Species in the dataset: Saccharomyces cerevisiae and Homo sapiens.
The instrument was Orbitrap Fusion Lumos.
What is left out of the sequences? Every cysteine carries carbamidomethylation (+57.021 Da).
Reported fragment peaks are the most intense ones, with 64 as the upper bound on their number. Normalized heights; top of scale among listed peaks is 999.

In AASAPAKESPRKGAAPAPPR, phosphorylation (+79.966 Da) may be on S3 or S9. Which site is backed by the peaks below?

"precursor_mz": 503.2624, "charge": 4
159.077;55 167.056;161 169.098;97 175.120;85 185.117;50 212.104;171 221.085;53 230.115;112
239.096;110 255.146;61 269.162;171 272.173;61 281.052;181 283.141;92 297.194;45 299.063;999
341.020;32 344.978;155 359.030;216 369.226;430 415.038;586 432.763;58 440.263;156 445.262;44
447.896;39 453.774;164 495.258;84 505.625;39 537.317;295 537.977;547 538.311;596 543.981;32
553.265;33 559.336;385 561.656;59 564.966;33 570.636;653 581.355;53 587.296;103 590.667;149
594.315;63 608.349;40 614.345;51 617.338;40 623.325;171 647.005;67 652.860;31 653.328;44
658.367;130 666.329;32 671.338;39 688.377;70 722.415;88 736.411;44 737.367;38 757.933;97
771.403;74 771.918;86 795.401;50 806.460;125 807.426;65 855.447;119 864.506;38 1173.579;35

The site is S9, and the peptide is written AASAPAKES(+79.97)PRKGAAPAPPR. The modification must be on S9, not on S3, to fit b3 at 230.115, y16+++ at 570.636 and y16++ at 855.447.

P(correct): 99%
Annotation:
159.077,AS internal
169.098,AP internal
175.120,y1
185.117,y3++
212.104,b3-H2O
230.115,b3
255.146,y2-NH3
269.162,y5++
272.173,y2
283.141,b4-H2O
297.194,PAK internal
369.226,y3
440.263,y4
537.317,y5
559.336,y11++
570.636,y16+++
581.355,PRKGAA internal
594.315,y17+++
608.349,y6
617.338,b13-H3PO4++
623.325,y18+++
647.005,y19+++
652.860,b14-H3PO4++
658.367,y13-H3PO4++
666.329,b13++
688.377,b15-H3PO4++
722.415,y14-H3PO4++
736.411,y8
737.367,b15++
757.933,y15-H3PO4++
771.403,y14++
771.918,y14++ M+1
795.401,b9-H3PO4
806.460,y16-H3PO4++
855.447,y16++
864.506,y9